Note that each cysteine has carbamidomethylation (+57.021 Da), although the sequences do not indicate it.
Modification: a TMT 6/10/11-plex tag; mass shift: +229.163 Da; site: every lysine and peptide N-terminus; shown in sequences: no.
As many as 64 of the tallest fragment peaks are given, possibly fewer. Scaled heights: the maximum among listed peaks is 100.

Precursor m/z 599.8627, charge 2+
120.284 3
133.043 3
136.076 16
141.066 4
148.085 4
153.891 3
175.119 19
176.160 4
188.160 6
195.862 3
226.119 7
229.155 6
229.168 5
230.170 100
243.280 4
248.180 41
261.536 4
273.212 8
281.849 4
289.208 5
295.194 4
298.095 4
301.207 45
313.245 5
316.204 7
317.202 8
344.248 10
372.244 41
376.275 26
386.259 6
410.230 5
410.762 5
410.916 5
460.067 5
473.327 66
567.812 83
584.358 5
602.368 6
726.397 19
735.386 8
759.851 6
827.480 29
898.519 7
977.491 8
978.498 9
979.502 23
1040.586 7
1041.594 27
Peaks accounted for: 230.170 [cleaved tag]; 473.327 [y2]; 301.207 [b1]; 372.244 [b2]; 827.480 [y5]; 376.275 [y1]; 726.397 [b5]; 344.248 [a2]; 273.212 [a1]; 898.519 [y6]; 602.368 [y3]; 584.358 [y3-H2O]
Best candidate: AAPQEPK
Match confidence: 0.70
Measured neutral mass: 1197.711 Da

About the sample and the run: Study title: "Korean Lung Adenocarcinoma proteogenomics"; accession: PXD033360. Sample species: Homo sapiens. Sample details: material: lung tissue; clinical group: never-smoker lung adenocarcinoma without EGFR or ALK alteration; extract: tryptic peptides, high-pH reversed-phase fraction, global proteome; fraction: 10. The peptides come from proteins digested with trypsin. Instrument: Q Exactive; fragmentation: HCD.